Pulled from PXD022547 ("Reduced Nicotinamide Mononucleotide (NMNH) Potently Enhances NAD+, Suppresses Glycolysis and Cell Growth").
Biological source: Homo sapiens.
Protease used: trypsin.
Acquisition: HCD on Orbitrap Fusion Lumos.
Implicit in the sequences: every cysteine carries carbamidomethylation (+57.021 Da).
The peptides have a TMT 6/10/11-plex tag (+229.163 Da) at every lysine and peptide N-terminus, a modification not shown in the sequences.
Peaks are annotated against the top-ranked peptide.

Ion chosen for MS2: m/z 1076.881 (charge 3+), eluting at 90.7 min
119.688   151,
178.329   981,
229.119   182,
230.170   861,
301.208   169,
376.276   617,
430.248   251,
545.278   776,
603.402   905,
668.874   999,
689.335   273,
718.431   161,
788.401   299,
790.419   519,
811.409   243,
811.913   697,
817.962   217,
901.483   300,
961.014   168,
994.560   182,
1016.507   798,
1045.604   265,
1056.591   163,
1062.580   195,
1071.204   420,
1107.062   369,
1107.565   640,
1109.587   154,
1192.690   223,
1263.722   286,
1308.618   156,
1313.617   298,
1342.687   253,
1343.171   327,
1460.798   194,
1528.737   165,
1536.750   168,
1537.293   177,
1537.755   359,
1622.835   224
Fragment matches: 376.276 [y1 +K], 603.402 [y4 +AGV], 718.431 [y5 +D], 1109.587 [y8 +DLY], 668.874 [y10++ +AR], 790.419 [y12++ +QD], 961.014 [y15++ +LID], 1107.062 [y17++ +YE], 1342.687 [y22++], 301.208 [b1 +A], 430.248 [b2 +E], 545.278 [b3 +D], 689.335 [b5 +GS], 788.401 [b6 +V], 901.483 [b7 +I], 1016.507 [b8 +D], 1308.618 [b10 +YE], 1313.617 [b21++], 1071.204 [precursor-NH3+++], 229.119 [int ID], 230.170 [tag ion], 1107.565 [y17++ isotope]
Proposed peptides:
* AEDGSVIDYELIDQDARDLYDAGVK [secure]
Modified residues: only the fixed ones
Theoretical neutral mass: 3227.6240 Da
Intensity explained: 65%
Cleavages seen: 14 of 24
Protein: Annexin A2 (ANXA2, P07355)
Protein positions: 180-204
Species: Homo sapiens
Neutral mass: 3227.621 Da